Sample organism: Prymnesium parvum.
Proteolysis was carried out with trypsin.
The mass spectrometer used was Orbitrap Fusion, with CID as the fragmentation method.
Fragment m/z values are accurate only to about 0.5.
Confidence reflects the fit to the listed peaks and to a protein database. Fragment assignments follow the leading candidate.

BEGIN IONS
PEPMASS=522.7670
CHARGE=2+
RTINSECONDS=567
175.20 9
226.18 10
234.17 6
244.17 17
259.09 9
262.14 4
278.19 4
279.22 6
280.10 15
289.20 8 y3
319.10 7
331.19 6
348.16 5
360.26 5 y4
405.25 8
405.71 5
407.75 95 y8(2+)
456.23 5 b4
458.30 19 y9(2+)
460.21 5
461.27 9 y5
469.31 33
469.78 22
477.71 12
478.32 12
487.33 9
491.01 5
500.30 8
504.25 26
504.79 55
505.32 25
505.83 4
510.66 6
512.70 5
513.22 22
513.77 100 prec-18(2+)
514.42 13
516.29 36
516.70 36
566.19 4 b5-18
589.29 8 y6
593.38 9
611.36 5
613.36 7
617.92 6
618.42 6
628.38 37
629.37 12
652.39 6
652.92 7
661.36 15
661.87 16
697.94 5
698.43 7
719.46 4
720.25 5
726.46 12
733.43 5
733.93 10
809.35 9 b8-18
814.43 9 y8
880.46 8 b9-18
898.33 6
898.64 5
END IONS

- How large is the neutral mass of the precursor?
  The value is 1043.519 Da, the product of (m/z − 1.00728) and 2.

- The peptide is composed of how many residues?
  The peptide has 10 residues.

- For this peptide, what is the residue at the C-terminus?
  Lysine, symbol K.

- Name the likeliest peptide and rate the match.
  ETPQQTAAAK (prob. 99%)

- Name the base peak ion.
  You are looking at prec-18(2+) at m/z 513.77, which corresponds to the whole peptide after loss of water.

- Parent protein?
  Uncharacterized protein (AB1Y20_011823, A0AB34IHM2), residues 28 to 37.